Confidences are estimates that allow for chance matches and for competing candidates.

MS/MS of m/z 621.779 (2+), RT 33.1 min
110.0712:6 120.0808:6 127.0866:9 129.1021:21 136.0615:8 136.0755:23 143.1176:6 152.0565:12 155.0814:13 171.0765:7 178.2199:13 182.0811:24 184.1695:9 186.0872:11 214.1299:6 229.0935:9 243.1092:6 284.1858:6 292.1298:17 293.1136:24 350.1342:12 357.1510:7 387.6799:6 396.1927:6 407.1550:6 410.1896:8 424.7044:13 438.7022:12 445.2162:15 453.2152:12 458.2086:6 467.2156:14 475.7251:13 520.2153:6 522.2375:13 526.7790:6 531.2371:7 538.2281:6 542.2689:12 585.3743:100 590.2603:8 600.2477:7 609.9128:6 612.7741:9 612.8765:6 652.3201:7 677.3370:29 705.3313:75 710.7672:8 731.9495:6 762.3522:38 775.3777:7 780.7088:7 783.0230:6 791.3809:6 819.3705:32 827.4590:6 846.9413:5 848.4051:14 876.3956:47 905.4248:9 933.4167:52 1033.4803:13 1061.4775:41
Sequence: GRSSGPYGGGGQY (99%)
Modified residues: none; Monoisotopic mass: 1241.5425 Da; Bond coverage: 9 of 12; Observed mass: 1241.543 Da
Peaks accounted for:
705.33 → b7+
933.42 → b11+
876.40 → b10+
1061.48 → b12+
762.35 → b8+
819.37 → b9+
677.34 → a7+
293.11 → y2-NH3+
182.08 → y1+
136.08 → Imm-Y
292.13 → y2-H2O+
445.22 → b5+
848.41 → a10+
467.22 → b11++
1033.48 → a12+
522.24 → b12-H2O++
155.08 → internal-GP
438.70 → b10++
350.13 → y3-NH3+
542.27 → b6+
186.09 → internal-GQ
905.42 → a11+
127.09 → internal-GP-CO
229.09 → internal-GGGG
612.77 → parent-H2O++
410.19 → b9++
531.24 → b12++
407.16 → y4-NH3+
458.21 → b11-H2O++
214.13 → b2+
538.23 → y6+
243.11 → internal-GGQ
791.38 → a9+

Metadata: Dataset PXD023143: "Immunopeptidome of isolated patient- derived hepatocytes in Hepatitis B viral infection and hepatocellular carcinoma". The sample was obtained from Homo sapiens. Experimental condition: extract: HLA-I bound peptides (immunoprecipitation). Proteolytic digestion was not part of the sample preparation. Fragmentation was carried out by HCD, with Orbitrap Fusion Lumos as the instrument.